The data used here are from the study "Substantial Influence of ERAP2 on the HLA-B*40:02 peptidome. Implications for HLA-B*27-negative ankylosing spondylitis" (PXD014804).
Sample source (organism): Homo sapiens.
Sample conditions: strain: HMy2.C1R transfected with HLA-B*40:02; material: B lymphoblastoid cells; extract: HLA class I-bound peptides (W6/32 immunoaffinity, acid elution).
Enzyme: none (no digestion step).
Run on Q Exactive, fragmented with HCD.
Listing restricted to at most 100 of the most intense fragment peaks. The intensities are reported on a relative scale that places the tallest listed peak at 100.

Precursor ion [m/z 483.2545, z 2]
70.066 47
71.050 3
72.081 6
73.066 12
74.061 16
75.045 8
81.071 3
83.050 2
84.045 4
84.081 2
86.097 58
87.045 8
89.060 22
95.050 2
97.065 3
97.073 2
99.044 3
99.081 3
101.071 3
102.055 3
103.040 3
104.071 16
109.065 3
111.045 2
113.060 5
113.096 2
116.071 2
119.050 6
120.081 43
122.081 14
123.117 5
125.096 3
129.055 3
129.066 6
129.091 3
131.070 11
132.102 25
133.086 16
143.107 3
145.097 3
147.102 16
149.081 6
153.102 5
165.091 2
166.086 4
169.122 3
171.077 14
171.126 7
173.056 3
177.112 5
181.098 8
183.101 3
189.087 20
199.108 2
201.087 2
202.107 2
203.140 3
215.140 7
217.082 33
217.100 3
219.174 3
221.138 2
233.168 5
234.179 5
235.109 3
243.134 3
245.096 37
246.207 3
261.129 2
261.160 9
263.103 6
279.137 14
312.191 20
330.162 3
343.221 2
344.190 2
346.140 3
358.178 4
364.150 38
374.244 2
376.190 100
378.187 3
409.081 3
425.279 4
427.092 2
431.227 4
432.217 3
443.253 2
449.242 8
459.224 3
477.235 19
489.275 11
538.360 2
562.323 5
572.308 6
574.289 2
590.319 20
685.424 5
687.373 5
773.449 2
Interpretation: TDFLIPM(ox)L [low, 60%]; else TDFLLPM(ox)L [very low, 35%]
Mass alone cannot separate the I and L versions.
Peak assignments, assuming the first: {"132.10": "y1", "279.14": "y2", "376.19": "y3", "489.28": "y4", "217.08": "b2", "364.15": "b3", "477.24": "b4", "590.32": "b5", "687.37": "b6", "215.14": "y2-CH4SO", "261.13": "y2-H2O", "312.19": "y3-CH4SO", "358.18": "y3-H2O", "425.28": "y4-CH4SO", "538.36": "y5-CH4SO", "685.42": "y6-CH4SO", "346.14": "b3-H2O", "459.22": "b4-H2O", "572.31": "b5-H2O", "74.06": "a1", "189.09": "a2", "449.24": "a4", "562.32": "a5", "217.10": "internal PM(ox)-CO", "235.11": "internal DF-CO", "245.10": "internal PM(ox)", "261.16": "internal FL", "263.10": "internal DF", "374.24": "internal FLI", "70.07": "immonium P", "86.10": "immonium L/I", "120.08": "immonium F"}